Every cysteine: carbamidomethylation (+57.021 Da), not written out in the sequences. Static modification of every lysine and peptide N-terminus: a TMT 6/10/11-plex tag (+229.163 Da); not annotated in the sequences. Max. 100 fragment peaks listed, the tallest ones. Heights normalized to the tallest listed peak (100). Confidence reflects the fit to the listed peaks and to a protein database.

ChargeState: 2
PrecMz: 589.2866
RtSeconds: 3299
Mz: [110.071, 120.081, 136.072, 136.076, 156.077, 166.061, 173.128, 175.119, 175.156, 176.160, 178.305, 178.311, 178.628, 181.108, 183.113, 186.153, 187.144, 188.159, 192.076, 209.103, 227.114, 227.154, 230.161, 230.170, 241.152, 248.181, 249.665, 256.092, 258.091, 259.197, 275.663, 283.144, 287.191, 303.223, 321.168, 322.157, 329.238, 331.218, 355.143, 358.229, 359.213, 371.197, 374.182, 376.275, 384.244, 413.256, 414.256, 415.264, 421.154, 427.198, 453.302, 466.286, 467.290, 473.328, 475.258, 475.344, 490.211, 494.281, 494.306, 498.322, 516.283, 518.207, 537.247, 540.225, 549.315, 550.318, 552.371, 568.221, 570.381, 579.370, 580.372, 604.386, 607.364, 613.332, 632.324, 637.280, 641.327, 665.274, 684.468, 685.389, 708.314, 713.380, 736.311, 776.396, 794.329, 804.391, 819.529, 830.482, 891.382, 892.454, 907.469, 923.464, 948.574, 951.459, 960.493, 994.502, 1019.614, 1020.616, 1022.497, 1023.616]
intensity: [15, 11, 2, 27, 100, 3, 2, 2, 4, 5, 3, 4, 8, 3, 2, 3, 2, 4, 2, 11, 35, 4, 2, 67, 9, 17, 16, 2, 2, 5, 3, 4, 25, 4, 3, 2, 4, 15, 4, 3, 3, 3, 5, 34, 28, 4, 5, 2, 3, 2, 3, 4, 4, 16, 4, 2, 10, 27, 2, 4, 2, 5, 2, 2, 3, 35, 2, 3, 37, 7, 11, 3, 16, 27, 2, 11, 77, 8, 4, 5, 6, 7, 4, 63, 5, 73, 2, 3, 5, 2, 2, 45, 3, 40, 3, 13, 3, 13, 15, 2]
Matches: {"GPPCYFAH": "very strong"}
Formula: C52[13C]4H77N12[15N]O13S | Theoretical neutral mass: 1176.5589 Da | Protein match: Sucrase-isomaltase, intestinal (Mgam, A0A571BF69) | Protein positions: 967-974 | Organism: Mus musculus | Measured neutral mass: 1176.559 Da | Cleavage: one end was not made by the enzyme | Residues the ladder does not order: P3-C4
Assignments: y1 156.077, b4 641.327, b5 804.391, cleaved tag 230.170, a5 776.396, a6 923.464, b6 951.459, y2 227.114, b2 384.244, a4 613.332, imm Y 136.076, b1 287.191, b7 1022.497, imm H 110.071, a7 994.502, imm F 120.081, y2-H2O 209.103, internal PPCYF 665.274, y7 891.382, internal PPCY 518.207, a1 259.197, y3 374.182, y6 794.329, internal PPCYFA 736.311, internal PPC 355.143, internal PCY 421.154, internal PCYF 568.221, a3 453.302, y4 537.247

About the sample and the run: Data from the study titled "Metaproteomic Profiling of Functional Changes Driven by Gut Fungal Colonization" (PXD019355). The sample analysed here came from Mus musculus. Sample conditions: material: jejunal tissue. The protease used was trypsin. The mass spectrometer used was Orbitrap Fusion Lumos, with HCD as the fragmentation method.